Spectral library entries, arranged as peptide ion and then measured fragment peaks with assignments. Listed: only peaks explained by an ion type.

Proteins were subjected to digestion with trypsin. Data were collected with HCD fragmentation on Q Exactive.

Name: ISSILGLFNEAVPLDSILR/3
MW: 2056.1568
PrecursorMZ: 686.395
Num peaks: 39
143.118 2 internal LG-CO
171.112 1 internal LG
173.128 6 a2
175.119 11 y1
183.113 3 b2-H2O
183.149 11 internal PL-CO
197.128 2 internal VP
201.123 10 b2
211.144 6 internal PL
226.082 2 internal NE-H2O
227.175 5 internal IL
229.118 2 internal LD
244.093 10 internal NE
262.118 3 internal FN
270.144 13 b3-H2O
271.176 2 y2-NH3
284.197 3 internal ILG
288.155 3 b3
288.203 2 y2
315.129 5 internal NEA
326.171 6 internal PLD
383.228 7 b4-H2O
391.161 2 internal FNE
401.239 8 b4
407.245 21 y7++
413.202 3 internal PLDS
488.319 22 y4
496.309 2 b5-H2O
553.335 5 b6-H2O
571.346 2 b6
603.346 19 y5
684.422 1 b7
716.430 14 y6
795.472 2 y7-H2O
796.463 2 y7-NH3
813.482 100 y7
912.551 7 y8
983.582 3 y9
1074.578 2 b10
Est. probability: 0.99